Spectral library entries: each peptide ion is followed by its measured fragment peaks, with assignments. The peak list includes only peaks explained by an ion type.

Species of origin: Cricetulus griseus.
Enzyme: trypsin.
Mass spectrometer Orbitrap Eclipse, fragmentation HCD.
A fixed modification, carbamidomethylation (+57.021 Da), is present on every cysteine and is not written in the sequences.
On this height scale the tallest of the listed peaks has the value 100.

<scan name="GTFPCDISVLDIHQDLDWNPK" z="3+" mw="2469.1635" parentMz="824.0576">
<m_z>244.16 288.13 373.12 486.20 544.29 567.78 576.78 633.32 722.35 747.37 755.36 771.37 840.43 887.43 896.98 954.49 1015.51 1034.50 1083.02 1152.56 1380.69</m_z>
<intensity>39 16 34 14 25 13 19 22 100 13 13 31 36 15 14 26 26 36 39 31 20</intensity>
<assignment>"y2" "b3-H2O" "internal PCD" "internal PCDI" "y4" "y9-H2O++" "y9++" "y10++" "y18+++" "y12++" "y6-NH3" "y19+++" "y14++" "y7" "y15++" "y16++" "y8" "y17++" "y18++" "y9" "y11"</assignment>
</scan>
Confidence: very strong

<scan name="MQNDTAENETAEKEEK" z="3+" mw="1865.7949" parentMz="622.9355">
<m_z>173.09 201.09 226.08 230.08 243.08 244.09 258.14 260.11 276.16 313.11 331.13 402.16 405.20 417.71 473.23 489.18 533.29 539.26 594.77 603.78 617.26 630.29 639.30 643.25 662.33 689.81 733.37 747.33 790.30 795.35 795.83 804.35 834.42 859.38 859.87 868.39 963.47 1059.49 1077.50 1188.55 1189.52 1206.55 1277.58</m_z>
<intensity>7 6 8 10 22 7 11 50 14 7 6 5 8 5 4 5 11 15 9 15 8 5 20 6 12 24 28 20 6 10 21 100 34 7 42 17 14 5 23 6 7 18 18</intensity>
<assignment>"internal TA" "internal AE" "internal EN-H2O" "internal ND" "b2-NH3" "internal EN" "y2-H2O" "b2" "y2" "internal NDT-H2O" "internal NDT" "internal NDTA" "y3" "y7++" "y8-H2O++" "b4" "y4" "y9++" "y10-H2O++" "y10++" "parent-NH3+++" "y11-H2O++" "y11++" "b6-H2O" "y5" "y12++" "y6" "y13++" "b7" "y14-H2O++" "y14-NH3++" "y14++" "y7" "y15-H2O++" "y15-NH3++" "y15++" "y8" "y9-H2O" "y9" "y10-H2O" "y10-NH3" "y10" "y11"</assignment>
</scan>
Confidence: very strong

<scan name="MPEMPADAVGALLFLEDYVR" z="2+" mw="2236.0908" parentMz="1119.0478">
<m_z>171.11 175.12 199.11 227.10 229.10 284.12 340.14 355.16 358.14 437.25 454.23 489.18 681.31 794.40 874.97 941.46 1053.54 1054.54 1167.64 1238.68 1295.69 1394.76 1448.77 1465.81 1580.83 1748.92 1879.93</m_z>
<intensity>7 10 8 10 17 8 6 9 70 12 8 24 6 10 6 12 12 16 16 10 44 29 5 18 9 100 10</intensity>
<assignment>"internal AV" "y1" "internal PE-CO" "internal PE" "b2" "internal PAD" "b3-H2O" "internal PADA" "b3" "y3" "internal PADAV" "b4" "y5" "y6" "y16++" "y7" "y19++" "y8" "y9" "y10" "y11" "y12" "y13-NH3" "y13" "y14" "y16" "y17"</assignment>
</scan>
Confidence: very strong

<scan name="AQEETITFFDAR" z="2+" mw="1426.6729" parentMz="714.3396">
<m_z>172.11 175.12 183.08 187.14 200.10 213.09 215.14 231.10 241.08 246.15 258.11 259.09 312.12 329.15 342.13 360.14 361.18 387.15 430.19 441.16 458.19 508.25 541.22 559.24 654.30 655.32 669.82 756.36 869.45 970.50 1081.53 1099.54 1210.57 1228.58 1339.62</m_z>
<intensity>4 14 40 4 69 4 6 5 8 49 8 8 8 21 9 5 6 4 3 4 3 13 5 5 4 29 8 87 45 60 9 50 16 100 5</intensity>
<assignment>"a2" "y1" "b2-NH3" "internal TI-CO" "b2" "internal ET-H2O" "internal TI" "internal ET" "internal EE-H2O" "y2" "internal QE" "internal EE" "b3-NH3" "b3" "internal EET-H2O" "internal EET" "y3" "internal QEE" "a4" "b4-NH3" "b4" "y4" "b5-H2O" "b5" "b6-H2O" "y5" "y11-H2O++" "y6" "y7" "y8" "y9-H2O" "y9" "y10-H2O" "y10" "y11-NH3"</assignment>
</scan>
Confidence: very strong